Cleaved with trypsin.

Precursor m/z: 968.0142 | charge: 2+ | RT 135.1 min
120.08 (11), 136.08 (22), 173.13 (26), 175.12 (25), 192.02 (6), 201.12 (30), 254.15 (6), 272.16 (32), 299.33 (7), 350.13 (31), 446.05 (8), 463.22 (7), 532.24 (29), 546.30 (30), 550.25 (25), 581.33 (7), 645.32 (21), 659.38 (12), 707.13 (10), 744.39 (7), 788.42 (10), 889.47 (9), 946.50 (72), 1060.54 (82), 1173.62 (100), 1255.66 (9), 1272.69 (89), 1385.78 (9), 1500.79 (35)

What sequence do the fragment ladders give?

The precursor's neutral mass is 1934.014 Da, given m/z 968.0142 and charge 2+.

Take water plus a proton (19.018) as the start and read the y series from the C-terminus:
y1 175.12: +156.10 = R
y? 546.30: +371.18 = a gap (residues unknown)
y? 659.38: +113.08 = L/I
y? 788.42: +129.04 = E
y? 889.47: +101.05 = T
y? 946.50: +57.03 = G
y? 1060.54: +114.04 = N
y? 1173.62: +113.08 = L/I
y? 1272.69: +99.07 = V
y? 1385.78: +113.09 = L/I
y? 1500.79: +115.01 = D
Gap between the last y ion and the whole peptide (MH+): 434.23 = a gap (residues unknown)

b series from the N-terminal end, starting value H+ (1.007):
b2 201.12: +200.11 = a mass that would fit L/I + S, or T + V
b3 272.16: +71.04 = A
b5 550.25: +278.09 = a mass that would fit D + Y, or F + M, or M + M(+15.99)

Given the precursor mass, the b ion at 272.16 and the y ion at 1500.79 break bonds that are 163.08 apart: Y

These singly charged ions give only part of the sequence: {200.11}AYDLVLNGTEL{371.18}R. L is written for L/I.

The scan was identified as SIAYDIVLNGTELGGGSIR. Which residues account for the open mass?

200.11: SI, 200.116 by calculation
371.18: GGGSI, 371.180 by calculation
Its calculated mass is 1934.011 Da, and the precursor gives 1934.014.

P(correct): 99%
Marked peaks: 175.12 -> y1 | 546.30 -> y6 | 659.38 -> y7 | 788.42 -> y8 | 889.47 -> y9 | 946.50 -> y10 | 1060.54 -> y11 | 1173.62 -> y12 | 1272.69 -> y13 | 1385.78 -> y14 | 1500.79 -> y15 | 201.12 -> b2 | 272.16 -> b3 | 550.25 -> b5 | 1255.66 -> y13-17 | 254.15 -> b3-18 | 532.24 -> b5-18 | 645.32 -> b6-18 | 744.39 -> b7-18 | 173.13 -> a2 | 350.13 -> AYD internal | 463.22 -> IAYD internal | 136.08 -> imm Y